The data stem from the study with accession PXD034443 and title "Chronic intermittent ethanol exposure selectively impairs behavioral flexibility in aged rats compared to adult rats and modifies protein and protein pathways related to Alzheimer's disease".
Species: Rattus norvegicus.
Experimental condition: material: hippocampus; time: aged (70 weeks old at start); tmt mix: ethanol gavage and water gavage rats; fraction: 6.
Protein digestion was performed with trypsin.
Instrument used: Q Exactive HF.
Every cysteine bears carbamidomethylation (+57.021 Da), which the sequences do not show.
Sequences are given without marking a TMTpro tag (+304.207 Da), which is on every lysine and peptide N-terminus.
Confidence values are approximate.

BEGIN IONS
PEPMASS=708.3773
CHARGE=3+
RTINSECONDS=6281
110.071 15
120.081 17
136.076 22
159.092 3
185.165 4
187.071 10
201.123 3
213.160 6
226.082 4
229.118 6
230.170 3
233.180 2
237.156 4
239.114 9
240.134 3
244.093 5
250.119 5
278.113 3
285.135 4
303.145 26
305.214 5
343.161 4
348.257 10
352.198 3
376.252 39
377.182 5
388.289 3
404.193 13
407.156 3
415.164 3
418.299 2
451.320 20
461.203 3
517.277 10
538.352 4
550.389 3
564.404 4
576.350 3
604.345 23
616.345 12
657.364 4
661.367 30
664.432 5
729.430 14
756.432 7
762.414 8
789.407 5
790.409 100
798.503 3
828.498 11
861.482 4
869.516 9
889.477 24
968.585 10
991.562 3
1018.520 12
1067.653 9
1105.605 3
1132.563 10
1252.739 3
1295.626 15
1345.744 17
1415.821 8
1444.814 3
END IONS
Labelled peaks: [(303.145, "y(2)"), (404.193, "y(3)"), (517.277, "y(4)"), (616.345, "y(5)"), (729.430, "y(6)"), (828.498, "y(7)"), (991.562, "y(8)"), (1105.605, "y(9)"), (376.252, "b(1)"), (604.345, "b(3)"), (661.367, "b(4)"), (790.409, "b(5)"), (889.477, "b(6)"), (1018.520, "b(7)"), (1132.563, "b(8)"), (1295.626, "b(9)"), (285.135, "y(2)-H2O"), (348.257, "a(1)"), (576.350, "a(3)"), (762.414, "a(5)"), (861.482, "a(6)"), (185.165, "internal VI-CO"), (187.071, "internal GE"), (201.123, "internal EV-CO"), (213.160, "internal VI"), (226.082, "internal EN-H2O"), (229.118, "internal EV"), (239.114, "internal TH"), (244.093, "internal EN"), (250.119, "internal NY-CO"), (278.113, "internal NY"), (343.161, "internal VEN"), (352.198, "internal LTH"), (377.182, "internal NYV"), (407.156, "internal ENY"), (415.164, "internal PMGE"), (110.071, "H immonium"), (120.081, "F immonium"), (136.076, "Y immonium"), (305.214, "whole tag")]
Top hit: APMGEVENYVIVLTHF
Estimated confidence: very strong
Monoisotopic mass: 2122.1094 Da
Intensity explained: 79%
Bond coverage: 13 of 15
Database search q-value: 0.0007
Protein match: Tenascin-R (Tnr, Q05546)
Protein positions: 973-988
Measured neutral mass: 2122.110 Da
Order not shown by the fragments: P2-M3, H15-F16